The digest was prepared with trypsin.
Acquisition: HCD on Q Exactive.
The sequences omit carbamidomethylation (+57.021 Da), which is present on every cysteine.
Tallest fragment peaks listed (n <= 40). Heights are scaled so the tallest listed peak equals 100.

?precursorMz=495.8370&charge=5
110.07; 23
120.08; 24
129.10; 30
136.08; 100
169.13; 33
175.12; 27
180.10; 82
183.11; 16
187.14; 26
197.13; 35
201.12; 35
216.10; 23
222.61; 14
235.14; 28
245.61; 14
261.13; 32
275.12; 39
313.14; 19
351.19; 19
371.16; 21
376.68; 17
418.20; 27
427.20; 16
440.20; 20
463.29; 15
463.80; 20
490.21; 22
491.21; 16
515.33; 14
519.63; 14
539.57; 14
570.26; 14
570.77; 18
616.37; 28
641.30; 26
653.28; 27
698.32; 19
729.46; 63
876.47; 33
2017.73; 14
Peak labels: 351.19: y6++, 570.26: y10++, 641.30: y12++ +AA, 698.32: y13++ +N, 275.12: b2 +HH, 490.21: b4 +NT, 245.61: b4++, 653.28: b5 +Y, 376.68: b6++ +V, 427.20: b7++ +T, 539.57: b14+++, 129.10: y1-H2O, 371.16: b3-H2O, 418.20: b7-H2O++, 110.07: Imm-H, 136.08: Imm-Y, 570.77: y10++ isotope
Peptide matches:
* HHNTYVTNLNAALESAPELQSK plus a calcium ion in place of two protons (+37.947 Da), site not determined, uncertain